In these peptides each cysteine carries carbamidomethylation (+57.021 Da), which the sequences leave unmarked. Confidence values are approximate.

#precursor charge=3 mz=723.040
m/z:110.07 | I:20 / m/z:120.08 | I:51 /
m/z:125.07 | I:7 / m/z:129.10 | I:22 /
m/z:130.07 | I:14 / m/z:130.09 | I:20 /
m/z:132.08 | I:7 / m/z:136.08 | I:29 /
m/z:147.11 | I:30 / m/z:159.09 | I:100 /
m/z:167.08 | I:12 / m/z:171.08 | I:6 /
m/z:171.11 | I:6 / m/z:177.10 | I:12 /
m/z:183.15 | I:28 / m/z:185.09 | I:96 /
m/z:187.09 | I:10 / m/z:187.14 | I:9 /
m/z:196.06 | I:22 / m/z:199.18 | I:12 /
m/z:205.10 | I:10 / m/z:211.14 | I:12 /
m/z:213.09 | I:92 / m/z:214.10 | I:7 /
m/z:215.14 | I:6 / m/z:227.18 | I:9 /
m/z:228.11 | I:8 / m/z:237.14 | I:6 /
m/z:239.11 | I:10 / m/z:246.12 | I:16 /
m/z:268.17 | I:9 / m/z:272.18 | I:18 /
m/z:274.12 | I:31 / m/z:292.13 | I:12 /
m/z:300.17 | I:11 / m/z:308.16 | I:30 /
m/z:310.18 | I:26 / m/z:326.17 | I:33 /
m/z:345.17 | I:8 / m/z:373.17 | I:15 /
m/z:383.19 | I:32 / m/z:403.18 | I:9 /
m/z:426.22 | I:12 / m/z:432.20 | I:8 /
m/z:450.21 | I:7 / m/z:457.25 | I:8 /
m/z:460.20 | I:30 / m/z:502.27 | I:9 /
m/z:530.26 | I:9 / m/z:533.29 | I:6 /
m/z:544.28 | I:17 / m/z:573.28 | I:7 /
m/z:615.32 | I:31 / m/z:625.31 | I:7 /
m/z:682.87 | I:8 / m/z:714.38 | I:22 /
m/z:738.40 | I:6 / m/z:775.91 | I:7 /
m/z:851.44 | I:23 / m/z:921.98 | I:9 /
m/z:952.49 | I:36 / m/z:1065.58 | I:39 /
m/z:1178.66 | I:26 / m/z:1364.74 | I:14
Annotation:
110.07  immonium H
120.08  immonium F
129.10  y1-H2O
130.09  y1-NH3
136.08  immonium Y
147.11  y1
159.09  immonium W
171.11  int. LG
177.10  int. GF-CO
183.15  int. PL-CO
185.09  a2
187.14  int. IT-CO
199.18  int. II-CO
205.10  int. GF
211.14  int. PL
213.09  b2
215.14  int. IT
227.18  int. II
237.14  int. HV
239.11  int. TH
246.12  int. SW-CO
268.17  int. PLG
272.18  int. WI-CO
274.12  int. SW
292.13  int. GFS
300.17  int. WI
308.16  y5^2+
310.18  y2
326.17  b3
345.17  int. WW-CO
373.17  int. WW
383.19  b4
426.22  y7^2+
457.25  y3
460.20  int. SWW
502.27  a5
530.26  b5
533.29  y9^2+
544.28  y4
573.28  int. SWWI
615.32  y5
682.87  y11^2+
714.38  y6
775.91  y12^2+
851.44  y7
952.49  y8
1065.58  y9
1178.66  y10
1364.74  y11
Best hit: DPLGFSWWIITHVASFYK
Confidence in the match: 0.99
Explained intensity: 89%
Backbone bonds with an ion: 16 of 17
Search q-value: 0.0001
Taxon: Homo sapiens
Observed mass: 2166.098 Da
Order not fixed by the main ion series: D1-P2

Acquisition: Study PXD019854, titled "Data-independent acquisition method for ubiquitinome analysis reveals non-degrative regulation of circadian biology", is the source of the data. The specimen is from Homo sapiens. Recorded for this sample: strain: U2OS; material: cells; treatment: MG132 (proteasome inhibitor); dose: 10 µM; time: 4 h; medium: DMEM with 10% fetal bovine serum; extract: diGly (K-ε-GG) antibody enrichment; fraction: pool P1. The protease here was trypsin. Run on Q Exactive, fragmented with HCD.